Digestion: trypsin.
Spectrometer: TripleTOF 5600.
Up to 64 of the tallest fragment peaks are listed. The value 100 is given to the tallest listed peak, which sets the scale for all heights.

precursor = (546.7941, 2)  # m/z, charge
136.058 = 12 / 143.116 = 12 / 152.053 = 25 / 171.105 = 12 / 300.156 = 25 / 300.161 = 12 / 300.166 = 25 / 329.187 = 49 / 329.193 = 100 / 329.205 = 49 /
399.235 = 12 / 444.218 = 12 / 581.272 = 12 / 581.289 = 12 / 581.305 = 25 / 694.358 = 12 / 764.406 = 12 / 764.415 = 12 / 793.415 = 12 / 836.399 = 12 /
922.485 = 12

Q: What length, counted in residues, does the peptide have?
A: 10 amino acid residues.

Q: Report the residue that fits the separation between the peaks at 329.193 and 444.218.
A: The step is 115.025; aspartate (D) has residue mass 115.027 and matches it.

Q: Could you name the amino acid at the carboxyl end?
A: R, that is, arginine.

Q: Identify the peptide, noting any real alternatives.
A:
1) VAEVIHDPGR (prob. 0.99)

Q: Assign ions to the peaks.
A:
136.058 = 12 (?) / 143.116 = 12 (a2) / 152.053 = 25 (?) / 171.105 = 12 (?) / 300.156 = 25 (b3) / 300.161 = 12 (?) / 300.166 = 25 (?) / 329.187 = 49 (?) / 329.193 = 100 (y3) / 329.205 = 49 (?) /
399.235 = 12 (?) / 444.218 = 12 (y4) / 581.272 = 12 (y5) / 581.289 = 12 (?) / 581.305 = 25 (?) / 694.358 = 12 (y6) / 764.406 = 12 (b7) / 764.415 = 12 (?) / 793.415 = 12 (?) / 836.399 = 12 (?) /
922.485 = 12 (y8)

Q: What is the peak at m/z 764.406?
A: mz=764.406; ion=b7; description=the first 7 residues (VAEVIHD), charge 1+